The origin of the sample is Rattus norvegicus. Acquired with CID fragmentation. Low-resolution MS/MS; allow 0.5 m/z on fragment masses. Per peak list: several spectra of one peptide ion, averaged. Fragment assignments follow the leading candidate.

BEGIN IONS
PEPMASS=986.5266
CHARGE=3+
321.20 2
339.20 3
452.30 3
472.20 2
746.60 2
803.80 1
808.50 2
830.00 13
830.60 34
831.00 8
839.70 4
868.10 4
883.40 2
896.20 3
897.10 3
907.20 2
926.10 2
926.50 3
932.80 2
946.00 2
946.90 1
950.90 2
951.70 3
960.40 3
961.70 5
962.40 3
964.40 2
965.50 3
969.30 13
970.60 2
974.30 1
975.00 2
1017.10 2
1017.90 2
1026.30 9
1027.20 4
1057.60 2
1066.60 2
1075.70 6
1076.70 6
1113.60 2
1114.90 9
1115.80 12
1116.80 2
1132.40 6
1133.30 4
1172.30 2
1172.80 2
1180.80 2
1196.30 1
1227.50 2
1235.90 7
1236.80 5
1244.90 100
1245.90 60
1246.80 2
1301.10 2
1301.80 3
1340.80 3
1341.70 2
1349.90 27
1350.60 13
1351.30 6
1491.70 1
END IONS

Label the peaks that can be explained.
1244.90 [y22++], 830.60 [y22+++ or y15-H2O++], 1349.90 [b25++], 1026.30 [y18++], 1114.90 [b21-NH3++], 1075.70 [y19++], 1132.40 [y20++], 961.70 [y17++], 839.70 [y15++], 868.10 [y23+++], 452.30 [b5-H2O], 897.10 [y24+++], 896.20 [y16++], 339.20 [b4-H2O], 1340.80 [b25-H2O++], 472.20 [y4], 1057.60 [b20-H2O++], 1017.10 [y18-H2O++]

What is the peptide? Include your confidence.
{"E(-18.01)ASSLPQLVEMIADHQIETGLLKPDLK": "99%"}

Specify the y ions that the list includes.
y4, y15, y16, y17, y18, y19, y20, y22, y23 and y24.

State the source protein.
Electrogenic sodium bicarbonate cotransporter 1 (Slc4a4, Q9JI66), residues 175 to 201.

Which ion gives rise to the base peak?
That's y22++ at m/z 1244.90, in other words the last 22 residues (PQLVEMIADHQIETGLLKPDLK), charge 2+.

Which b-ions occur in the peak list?
b25.